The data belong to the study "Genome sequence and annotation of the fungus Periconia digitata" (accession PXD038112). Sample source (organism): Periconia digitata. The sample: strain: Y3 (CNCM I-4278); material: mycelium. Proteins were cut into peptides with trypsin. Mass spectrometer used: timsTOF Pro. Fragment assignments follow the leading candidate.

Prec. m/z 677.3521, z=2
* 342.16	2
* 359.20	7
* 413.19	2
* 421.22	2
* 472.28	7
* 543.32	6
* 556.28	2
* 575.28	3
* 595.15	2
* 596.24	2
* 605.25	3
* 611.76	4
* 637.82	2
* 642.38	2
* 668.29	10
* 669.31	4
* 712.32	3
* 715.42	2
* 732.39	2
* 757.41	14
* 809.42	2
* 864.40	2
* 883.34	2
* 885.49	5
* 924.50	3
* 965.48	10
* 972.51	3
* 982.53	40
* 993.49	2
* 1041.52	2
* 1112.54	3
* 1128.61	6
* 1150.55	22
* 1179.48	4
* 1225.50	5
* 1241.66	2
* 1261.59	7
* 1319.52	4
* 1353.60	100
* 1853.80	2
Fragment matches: 359.20 (y(3) +PSR), 472.28 (y(4) +L), 543.32 (y(5) +A), 642.38 (y(6) +V), 757.41 (y(7) +D), 885.49 (y(8) +Q), 982.53 (y(9) +P), 556.28 (y(10) 2+ +E), 712.32 (b(6)), 965.48 (y(9)-NH3), 864.40 (b(8)-H2O)
Peptide candidates:
1. ELEPQDVALPSR: high
Elemental formula: C58H96N16O21
Precursor mass error: -2.9 ppm
Cleavages seen: 8 of 11
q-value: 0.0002
Measured neutral mass: 1352.690 Da
Order not shown by the fragments: E1-L2, P10-R12